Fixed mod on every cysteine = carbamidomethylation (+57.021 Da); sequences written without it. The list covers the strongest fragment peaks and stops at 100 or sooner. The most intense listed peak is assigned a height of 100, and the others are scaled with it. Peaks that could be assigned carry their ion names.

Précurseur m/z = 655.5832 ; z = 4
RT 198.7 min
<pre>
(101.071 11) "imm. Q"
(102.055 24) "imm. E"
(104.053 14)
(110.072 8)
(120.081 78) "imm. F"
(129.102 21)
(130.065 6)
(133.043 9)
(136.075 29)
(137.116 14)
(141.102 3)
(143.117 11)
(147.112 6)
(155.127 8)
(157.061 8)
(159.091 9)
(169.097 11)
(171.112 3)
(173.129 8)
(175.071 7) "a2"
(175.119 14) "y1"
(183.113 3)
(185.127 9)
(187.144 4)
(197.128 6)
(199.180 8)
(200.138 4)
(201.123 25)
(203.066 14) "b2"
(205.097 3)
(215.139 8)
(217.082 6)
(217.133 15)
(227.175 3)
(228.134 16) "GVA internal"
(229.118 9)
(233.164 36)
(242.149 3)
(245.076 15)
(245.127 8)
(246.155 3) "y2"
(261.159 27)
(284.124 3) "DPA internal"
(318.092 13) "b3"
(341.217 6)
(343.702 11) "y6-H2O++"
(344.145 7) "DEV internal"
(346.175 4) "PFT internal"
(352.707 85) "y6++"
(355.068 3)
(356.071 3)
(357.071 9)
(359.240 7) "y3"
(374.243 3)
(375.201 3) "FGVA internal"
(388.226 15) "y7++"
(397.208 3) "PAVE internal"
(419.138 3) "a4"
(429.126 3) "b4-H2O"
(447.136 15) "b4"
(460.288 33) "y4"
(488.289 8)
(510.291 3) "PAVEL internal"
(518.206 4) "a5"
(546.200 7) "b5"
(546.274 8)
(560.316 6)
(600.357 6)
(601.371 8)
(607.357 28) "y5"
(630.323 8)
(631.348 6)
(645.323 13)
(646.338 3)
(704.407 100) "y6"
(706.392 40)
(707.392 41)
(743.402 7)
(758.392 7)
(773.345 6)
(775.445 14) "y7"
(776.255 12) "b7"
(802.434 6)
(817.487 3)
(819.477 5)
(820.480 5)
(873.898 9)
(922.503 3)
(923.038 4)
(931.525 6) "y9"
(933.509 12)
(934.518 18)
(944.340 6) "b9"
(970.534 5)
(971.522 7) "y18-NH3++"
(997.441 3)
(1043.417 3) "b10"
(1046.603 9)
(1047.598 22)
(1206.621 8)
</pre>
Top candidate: SDDEVDDPAVELKQFGVAPFTIAR (confidence 99%)
Modifications: none
Error: +6.6 ppm
Intensity explained: 46%
Bonds covered: 15 of 23
Precursor neutral mass: 2618.304 Da
Order taken from the database: S1-D2, P8-A9, E11-F15, G16-V17

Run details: Material from Homo sapiens was analysed. Conditions of this sample: material: prostate tissue (FFPE radical prostatectomy); extract: whole cell protein extract, SAX fractionated; method: Super-SILAC spike-in reference, Q Exactive. Protein cleavage by trypsin. Method used for fragmentation: HCD.